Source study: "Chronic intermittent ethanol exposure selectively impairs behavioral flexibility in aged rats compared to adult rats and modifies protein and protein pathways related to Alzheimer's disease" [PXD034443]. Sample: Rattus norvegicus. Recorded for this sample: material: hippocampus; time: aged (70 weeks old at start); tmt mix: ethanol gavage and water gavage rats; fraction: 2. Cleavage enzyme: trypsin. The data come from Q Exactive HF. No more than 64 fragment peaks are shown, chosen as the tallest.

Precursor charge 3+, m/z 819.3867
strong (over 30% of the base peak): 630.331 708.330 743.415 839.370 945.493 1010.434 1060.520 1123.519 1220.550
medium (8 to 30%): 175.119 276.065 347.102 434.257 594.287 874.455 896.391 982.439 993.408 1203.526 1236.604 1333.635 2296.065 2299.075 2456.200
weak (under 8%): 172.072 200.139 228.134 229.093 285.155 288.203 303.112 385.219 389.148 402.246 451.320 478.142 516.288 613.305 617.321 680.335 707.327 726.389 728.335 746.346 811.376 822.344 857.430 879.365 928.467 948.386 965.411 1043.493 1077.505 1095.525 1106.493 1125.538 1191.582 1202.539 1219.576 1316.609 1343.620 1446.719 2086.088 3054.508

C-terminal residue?
Arginine (R)

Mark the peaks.
y1 175.119, y2 288.203, y3 402.246, y4 516.288, y5 630.331, y6 743.415, y7 874.455, y8 945.493, y9 1060.520, y10 1220.550, y11 1333.635, y12 1446.719, b1 434.257, b2 594.287, b3 708.330, b4 839.370, b5 896.391, b6 1010.434, b7 1123.519, b8 1236.604, y3-NH3 385.219, y5-NH3 613.305, y6-NH3 726.389, y7-NH3 857.430, y8-NH3 928.467, y9-NH3 1043.493, y10-H2O 1202.539, y10-NH3 1203.526, y11-NH3 1316.609, b4-NH3 822.344, b5-NH3 879.365, b6-NH3 993.408, b7-NH3 1106.493, b8-NH3 1219.576, a3 680.335, a4 811.376, a6 982.439, a7 1095.525, int. GN 172.072, int. NL-CO 200.139, int. NL 228.134, int. NN 229.093, int. C(+57.02)D 276.065, int. GNL 285.155, int. NMG 303.112, int. C(+57.02)DA 347.102, int. IC(+57.02)D 389.148, int. C(+57.02)DAM 478.142

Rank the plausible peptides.
1. (+304.21)-EC(+57.02)NMGNLIC(+57.02)DAMINNNLR (confidence 99%)

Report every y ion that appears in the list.
y1, y2, y3, y4, y5, y6, y7, y8, y9, y10, y11 and y12.

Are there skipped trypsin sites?
There are none.

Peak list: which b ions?
b1, b2, b3, b4, b5, b6, b7 and b8.

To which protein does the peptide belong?
5'-nucleotidase (Nt5e, P21588), residues 359 to 376.